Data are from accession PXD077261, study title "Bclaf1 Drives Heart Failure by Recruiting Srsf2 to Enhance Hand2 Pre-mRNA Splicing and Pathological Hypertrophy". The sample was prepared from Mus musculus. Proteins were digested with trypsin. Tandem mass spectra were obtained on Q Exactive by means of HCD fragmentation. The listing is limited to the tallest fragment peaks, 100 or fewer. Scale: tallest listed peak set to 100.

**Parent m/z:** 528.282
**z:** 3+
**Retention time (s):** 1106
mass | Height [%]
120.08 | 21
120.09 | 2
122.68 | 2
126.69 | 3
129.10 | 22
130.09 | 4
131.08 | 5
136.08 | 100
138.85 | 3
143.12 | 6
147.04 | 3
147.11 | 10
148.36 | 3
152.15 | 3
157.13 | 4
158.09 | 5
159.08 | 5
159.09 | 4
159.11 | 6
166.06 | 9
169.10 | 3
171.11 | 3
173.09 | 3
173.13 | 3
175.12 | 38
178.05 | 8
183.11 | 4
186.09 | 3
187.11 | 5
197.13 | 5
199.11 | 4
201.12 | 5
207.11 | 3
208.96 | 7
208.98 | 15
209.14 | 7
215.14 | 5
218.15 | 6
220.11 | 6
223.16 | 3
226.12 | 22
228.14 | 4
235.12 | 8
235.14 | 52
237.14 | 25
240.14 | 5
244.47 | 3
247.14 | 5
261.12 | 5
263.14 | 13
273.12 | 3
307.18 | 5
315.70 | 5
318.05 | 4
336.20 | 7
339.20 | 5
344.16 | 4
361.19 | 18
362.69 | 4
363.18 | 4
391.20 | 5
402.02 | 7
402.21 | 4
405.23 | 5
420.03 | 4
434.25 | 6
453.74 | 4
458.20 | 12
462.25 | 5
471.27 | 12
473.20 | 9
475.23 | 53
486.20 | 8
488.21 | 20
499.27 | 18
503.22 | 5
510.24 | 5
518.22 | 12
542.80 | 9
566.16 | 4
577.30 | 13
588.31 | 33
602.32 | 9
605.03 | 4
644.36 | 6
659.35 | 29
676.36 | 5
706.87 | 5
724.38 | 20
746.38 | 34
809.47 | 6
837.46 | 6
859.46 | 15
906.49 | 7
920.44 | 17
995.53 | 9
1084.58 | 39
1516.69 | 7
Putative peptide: YVVHPQISALNADR
Certainty: secure, 99%
Elemental formula: C70H111N21O21
Calculated monoisotopic mass: 1581.8263 Da
Backbone bonds with an ion: 9 of 13
Protein: Large ribosomal subunit protein mL65 (Mrps30, Q9D0G0)
Neutral mass: 1581.824 Da
Fragment assignments:
y1 175.12
y3 361.19
y4 475.23
y5 588.31
y6 659.35
y7 746.38
y8 859.46
y10 1084.58
y10^2+ 542.80
b2 263.14
b4 499.27
b6 724.38
b6^2+ 362.69
b7 837.46
b9 995.53
y1-NH3 158.09
y2-NH3 273.12
y3-NH3 344.16
y4-NH3 458.20
y11-H2O^2+ 602.32
b8-H2O 906.49
b8-H2O^2+ 453.74
a2 235.14
a4 471.27
a7 809.47
SA-CO internal 131.08
SA internal 159.08
IS-CO internal 173.13
IS-H2O internal 183.11
NA internal 186.09
IS internal 201.12
VH-CO internal 209.14
PQ internal 226.12
LN internal 228.14
HP internal 235.12
VH internal 237.14
VVH internal 336.20
PQI internal 339.20
VHPQ internal 462.25
imm(Y) 136.08